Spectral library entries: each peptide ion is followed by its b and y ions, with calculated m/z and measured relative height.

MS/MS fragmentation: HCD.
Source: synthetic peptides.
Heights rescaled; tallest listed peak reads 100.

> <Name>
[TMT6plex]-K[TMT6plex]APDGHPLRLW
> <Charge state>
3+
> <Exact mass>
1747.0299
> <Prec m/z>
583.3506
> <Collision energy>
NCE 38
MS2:
205.097 = 10 "y1"
294.218 = 22 "b1^2"
318.181 = 3 "y2"
329.736 = 19 "b2^2"
342.713 = 3 "y5^2"
378.263 = 2 "b3^2"
411.243 = 2 "y6^2"
435.776 = 100 "b4^2"
439.753 = 2 "y7^2"
464.287 = 17 "b5^2"
474.282 = 3 "y3"
532.816 = 50 "b6^2"
545.793 = 1 "y9^2"
581.343 = 3 "b7^2"
587.428 = 6 "b1"
637.885 = 10 "b8^2"
658.465 = 3 "b2"
684.419 = 41 "y5"
821.478 = 3 "y6"
870.545 = 5 "b4"
878.500 = 40 "y7"
927.566 = 3 "b5"
993.526 = 2 "y8"
1064.625 = 2 "b6"
1090.579 = 8 "y9"
1161.616 = 4 "y10"

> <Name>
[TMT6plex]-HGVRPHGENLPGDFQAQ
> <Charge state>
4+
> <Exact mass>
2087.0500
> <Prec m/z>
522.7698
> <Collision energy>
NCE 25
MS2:
147.076 = 50 "y1"
218.114 = 34 "y2"
346.172 = 1 "y3"
367.203 = 1 "b8^3"
405.218 = 17 "b9^3"
442.912 = 15 "b10^3"
457.270 = 2 "b6^2"
475.263 = 2 "b11^3"
494.271 = 4 "b12^3"
532.613 = 77 "b13^3"
550.302 = 4 "b8^2"
581.636 = 15 "b14^3"
607.323 = 50 "b9^2"
624.322 = 23 "b15^3"
648.001 = 16 "b16^3"
663.865 = 100 "b10^2"
740.902 = 6 "b12^2"
762.342 = 15 "y7"
798.416 = 74 "b13^2"
871.950 = 31 "b14^2"
935.979 = 3 "b15^2"

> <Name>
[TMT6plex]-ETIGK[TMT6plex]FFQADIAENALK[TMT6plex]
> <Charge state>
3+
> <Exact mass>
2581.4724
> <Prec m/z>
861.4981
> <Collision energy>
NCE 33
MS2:
359.213 = 19 "b1"
376.276 = 58 "y1"
460.260 = 16 "b2"
489.360 = 23 "y2"
494.316 = 12 "b5^2"
560.397 = 19 "y3"
567.850 = 15 "b6^2"
573.345 = 10 "b3"
630.366 = 4 "b4"
641.384 = 13 "b7^2"
674.440 = 22 "y4"
705.413 = 27 "b8^2"
740.932 = 8 "b9^2"
798.445 = 100 "b10^2"
803.482 = 18 "y5"
854.987 = 16 "b11^2"
874.520 = 27 "y6"
890.506 = 16 "b12^2"
955.027 = 14 "b13^2"
987.624 = 26 "b5"
1005.575 = 8 "y14^2"
1012.049 = 14 "b14^2"
1047.567 = 7 "b15^2"
1062.117 = 2 "y15^2"
1102.631 = 11 "y8"
1104.109 = 5 "b16^2"
1112.641 = 7 "y16^2"
1134.692 = 4 "b6"
1173.668 = 11 "y9"
1281.761 = 3 "b7"
1301.726 = 5 "y10"
1409.819 = 4 "b8"
1448.795 = 6 "y11"
1595.863 = 9 "y12"

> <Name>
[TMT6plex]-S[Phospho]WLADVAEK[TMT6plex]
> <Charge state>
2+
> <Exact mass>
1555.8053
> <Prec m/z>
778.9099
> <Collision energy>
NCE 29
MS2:
376.276 = 82 "y1"
397.169 = 66 "b1"
505.318 = 25 "y2"
576.355 = 51 "y3"
583.248 = 6 "b2"
675.424 = 100 "y4"
696.332 = 32 "b3"
767.369 = 22 "b4"
790.451 = 43 "y5"
861.488 = 55 "y6"
882.396 = 46 "b5"
974.572 = 26 "y7"
981.464 = 13 "b6"
1052.502 = 7 "b7"
1160.651 = 43 "y8"
1181.544 = 11 "b8"

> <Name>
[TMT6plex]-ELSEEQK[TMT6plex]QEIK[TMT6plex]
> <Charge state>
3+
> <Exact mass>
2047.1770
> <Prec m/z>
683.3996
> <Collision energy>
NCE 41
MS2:
359.213 = 100 "b1"
376.276 = 83 "y1"
472.297 = 37 "b2"
489.360 = 49 "y2"
552.363 = 12 "y5^2"
559.329 = 28 "b3"
616.392 = 16 "y6^2"
618.402 = 34 "y3"
651.869 = 18 "b7^2"
680.914 = 11 "y7^2"
688.371 = 41 "b4"
715.898 = 19 "b8^2"
745.435 = 6 "y8^2"
746.461 = 34 "y4"
780.419 = 37 "b9^2"
788.951 = 16 "y9^2"
817.414 = 40 "b5"
836.962 = 11 "b10^2"
845.493 = 19 "y10^2"
1103.719 = 4 "y5"
1489.863 = 2 "y8"
1559.832 = 1 "b9"

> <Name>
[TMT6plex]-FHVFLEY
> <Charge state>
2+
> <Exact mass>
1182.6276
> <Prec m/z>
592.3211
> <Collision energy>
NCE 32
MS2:
182.081 = 10 "y1"
311.124 = 4 "y2"
377.239 = 11 "b1"
380.721 = 84 "b4^2"
424.208 = 2 "y3"
437.263 = 21 "b5^2"
501.784 = 16 "b6^2"
514.298 = 100 "b2"
613.366 = 85 "b3"
760.434 = 49 "b4"
873.518 = 13 "b5"
1002.561 = 4 "b6"

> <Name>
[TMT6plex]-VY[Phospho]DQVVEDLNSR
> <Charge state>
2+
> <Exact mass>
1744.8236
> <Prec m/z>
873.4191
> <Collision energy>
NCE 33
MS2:
175.119 = 24 "y1"
262.151 = 10 "y2"
329.239 = 30 "b1"
376.194 = 9 "y3"
489.278 = 100 "y4"
572.268 = 8 "b2"
604.305 = 28 "y5"
687.295 = 65 "b3"
733.348 = 18 "y6"
815.354 = 24 "b4"
832.416 = 24 "y7"
914.422 = 37 "b5"
931.484 = 27 "y8"
1013.491 = 22 "b6"
1059.543 = 46 "y9"
1142.533 = 15 "b7"
1174.570 = 6 "y10"
1257.560 = 42 "b8"
1370.644 = 6 "b9"
1417.599 = 12 "y11"
1484.687 = 3 "b10"
1571.719 = 7 "b11"

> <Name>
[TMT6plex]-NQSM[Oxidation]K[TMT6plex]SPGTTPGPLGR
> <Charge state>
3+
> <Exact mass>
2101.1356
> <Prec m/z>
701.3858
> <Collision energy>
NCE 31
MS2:
175.119 = 31 "y1"
232.140 = 6 "y2"
298.679 = 7 "y6^2"
344.213 = 25 "b1"
442.277 = 6 "y4"
472.272 = 17 "b2"
476.764 = 7 "y10^2"
499.299 = 7 "y5"
532.302 = 28 "b5^2"
559.304 = 13 "b3"
575.818 = 90 "b6^2"
596.352 = 59 "y6"
624.345 = 5 "b7^2"
652.855 = 8 "b8^2"
697.399 = 17 "y7"
698.909 = 20 "y12^2"
703.379 = 23 "b9^2"
753.903 = 89 "b10^2"
798.447 = 15 "y8"
815.943 = 16 "y14^2"
830.940 = 41 "b12^2"
855.468 = 13 "y9"
879.972 = 20 "y15^2"
936.008 = 18 "b14^2"
952.521 = 100 "y10"
964.519 = 28 "b15^2"
1039.553 = 24 "y11"
1150.629 = 6 "b6"

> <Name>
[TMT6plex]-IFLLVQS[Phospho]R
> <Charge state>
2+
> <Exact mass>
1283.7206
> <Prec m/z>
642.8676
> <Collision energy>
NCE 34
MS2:
175.119 = 20 "y1"
343.254 = 60 "b1"
490.323 = 27 "b2"
569.244 = 2 "y4"
603.407 = 100 "b3"
716.491 = 52 "b4"
815.559 = 34 "b5"
942.481 = 2 "y7"
943.618 = 5 "b6"

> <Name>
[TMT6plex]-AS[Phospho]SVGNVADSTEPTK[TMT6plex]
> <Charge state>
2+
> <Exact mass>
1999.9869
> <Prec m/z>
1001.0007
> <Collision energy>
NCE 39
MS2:
301.207 = 35 "b1"
376.276 = 81 "y1"
468.206 = 4 "b2"
477.323 = 7 "y2"
555.238 = 3 "b3"
574.376 = 100 "y3"
703.419 = 10 "y4"
804.466 = 7 "y5"
825.371 = 4 "b6"
891.498 = 22 "y6"
924.439 = 3 "b7"
1006.525 = 7 "y7"
1077.562 = 5 "y8"
1347.695 = 5 "y11"

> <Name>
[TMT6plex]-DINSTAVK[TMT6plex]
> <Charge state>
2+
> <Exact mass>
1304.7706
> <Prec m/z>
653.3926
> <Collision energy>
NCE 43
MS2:
345.197 = 100 "b1"
376.276 = 57 "y1"
458.281 = 21 "b2"
475.344 = 23 "y2"
546.381 = 22 "y3"
572.324 = 23 "b3"
647.429 = 11 "y4"
659.356 = 16 "b4"
734.461 = 10 "y5"
760.404 = 20 "b5"
831.441 = 25 "b6"
848.504 = 10 "y6"
930.509 = 11 "b7"
961.588 = 7 "y7"

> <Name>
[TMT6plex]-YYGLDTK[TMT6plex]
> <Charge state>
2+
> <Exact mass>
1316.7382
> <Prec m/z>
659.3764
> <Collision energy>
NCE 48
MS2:
376.276 = 41 "y1"
393.234 = 100 "b1"
477.323 = 76 "y2"
556.297 = 27 "b2"
592.350 = 13 "y3"
613.318 = 34 "b3"
705.434 = 3 "y4"
726.402 = 5 "b4"
762.456 = 7 "y5"
841.429 = 19 "b5"
925.519 = 5 "y6"
942.477 = 1 "b6"